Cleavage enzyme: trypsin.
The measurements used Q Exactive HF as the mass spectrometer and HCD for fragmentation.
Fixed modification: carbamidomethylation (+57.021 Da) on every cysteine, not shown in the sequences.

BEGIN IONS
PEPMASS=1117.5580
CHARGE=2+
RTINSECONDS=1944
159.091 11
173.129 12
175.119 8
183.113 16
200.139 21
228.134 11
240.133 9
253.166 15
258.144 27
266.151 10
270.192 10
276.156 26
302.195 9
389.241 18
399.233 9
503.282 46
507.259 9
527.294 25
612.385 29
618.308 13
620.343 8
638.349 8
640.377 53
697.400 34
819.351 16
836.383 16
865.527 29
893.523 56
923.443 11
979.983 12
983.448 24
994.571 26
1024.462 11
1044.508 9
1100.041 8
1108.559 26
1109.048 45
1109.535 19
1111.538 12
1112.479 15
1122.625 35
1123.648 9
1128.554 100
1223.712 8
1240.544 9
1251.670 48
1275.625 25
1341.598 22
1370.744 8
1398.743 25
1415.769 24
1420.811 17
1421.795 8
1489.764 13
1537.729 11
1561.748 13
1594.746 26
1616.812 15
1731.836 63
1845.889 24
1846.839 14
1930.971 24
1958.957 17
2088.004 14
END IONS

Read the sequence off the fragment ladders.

The precursor is at m/z 1117.5580, its charge is 2+, and its neutral mass is 2233.101 Da.

From a start of water plus a proton (19.018), the y ions read from the C-terminal end:
y2 276.156: +257.138 = a gap that could be E + K, or R + T
y3 389.241: +113.085 = L/I
y4 503.282: +114.041 = N
y5 618.308: +115.026 = D
y? 836.383: +218.075 = a gap that could be A + M(+15.99), or M + S
y? 983.448: +147.065 = F
y? 1112.479: +129.031 = E
y? 1240.544: +128.065 = Q
y? 1341.598: +101.054 = T
y? 1537.729: +196.131 = a gap that could be P + V
y? 1594.746: +57.017 = G
From the final y ion to the whole peptide (MH+): 639.36 = an unread stretch

The b ladder begins at 1.007 (a proton) and is read from the N-terminus:
b2 270.192: +269.185 = a gap that could be L/I + R
b3 399.233: +129.041 = E
b4 527.294: +128.061 = Q
b5 640.377: +113.083 = L/I
b6 697.400: +57.023 = G
b8 893.523: +196.123 = a gap that could be P + V
b9 994.571: +101.048 = T
b10 1122.625: +128.054 = Q
b11 1251.670: +129.045 = E
b12 1398.743: +147.073 = F
b? 1616.812: +218.069 = a gap that could be A + M(+15.99), or M + S
b? 1731.836: +115.024 = D
b? 1845.889: +114.053 = N
b? 1958.957: +113.068 = L/I
b? 2088.004: +129.047 = E
Delta mass, final b ion to full peptide (MH+ minus water): 128.09 = K

Sequence with mass gaps: (269.185 Da)EQLG(196.123 Da)TQEF(218.069 Da)DNLEK. Leu and Ile weigh the same, so both are written L.

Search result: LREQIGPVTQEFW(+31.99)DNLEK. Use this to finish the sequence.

LR accounts for the 269.185 gap (calc. 269.185).
PV accounts for the 196.123 gap (calc. 196.121).
W(+31.99) accounts for the 218.069 gap (calc. 218.069).
The peptide's calculated mass is 2233.102 Da.

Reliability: fairly confident
Peaks accounted for:
ion	m/z
imm W	159.091
internal-NL-CO	200.139
internal-NL	228.134
b2-NH3	253.166
y2-H2O	258.144
b2	270.192
y2	276.156
y3	389.241
b3	399.233
y4	503.282
b4	527.294
a5	612.385
y5	618.308
b5	640.377
b6	697.400
y6-NH3	819.351
y6	836.383
a8	865.527
b8	893.523
b15^2	923.443
b16^2	979.983
y7	983.448
b9	994.571
b17^2	1044.508
prec-H2O^2	1108.559
prec-NH3^2	1109.048
y8	1112.479
b10	1122.625
y9	1240.544
b11	1251.670
y10	1341.598
a12	1370.744
b12	1398.743
y12	1537.729
y13	1594.746
b13	1616.812
b14	1731.836
b15	1845.889
a16	1930.971
b16	1958.957
b17	2088.004